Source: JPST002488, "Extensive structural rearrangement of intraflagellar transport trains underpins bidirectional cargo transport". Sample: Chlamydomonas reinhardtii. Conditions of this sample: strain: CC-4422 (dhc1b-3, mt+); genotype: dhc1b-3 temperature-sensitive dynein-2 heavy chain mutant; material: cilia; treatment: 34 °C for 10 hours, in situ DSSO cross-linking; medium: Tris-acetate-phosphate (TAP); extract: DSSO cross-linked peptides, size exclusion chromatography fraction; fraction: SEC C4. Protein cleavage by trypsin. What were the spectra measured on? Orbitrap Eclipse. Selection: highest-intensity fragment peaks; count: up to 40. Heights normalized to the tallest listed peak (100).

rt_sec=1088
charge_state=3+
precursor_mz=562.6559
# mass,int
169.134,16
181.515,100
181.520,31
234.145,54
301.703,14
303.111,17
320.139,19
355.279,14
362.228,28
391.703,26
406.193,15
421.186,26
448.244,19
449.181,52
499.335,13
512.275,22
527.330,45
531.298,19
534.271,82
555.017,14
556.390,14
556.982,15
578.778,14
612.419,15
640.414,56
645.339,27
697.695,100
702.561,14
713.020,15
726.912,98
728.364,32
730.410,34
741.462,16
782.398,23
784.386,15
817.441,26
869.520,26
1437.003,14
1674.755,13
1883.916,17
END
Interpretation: RVTGLITQSPVKGDSK
Probability correct: 90%
PTMs: none | Cleavages seen: 7 of 15 | Protein: Fibrocystin-L (CHLRE_07g340450v5, A0A2K3DKH4) | Residues: 2853-2868 | Observed mass: 1684.946 Da
Peak assignments: 726.91 = b14 2+; 640.41 = b6; 234.15 = y2; 527.33 = b5; 730.41 = y7; 362.23 = b7-H2O 2+; 869.52 = b8; 817.44 = y8; 741.46 = b7; 556.98 = parent-NH3 3+; 612.42 = a6; 406.19 = y4; 499.34 = a5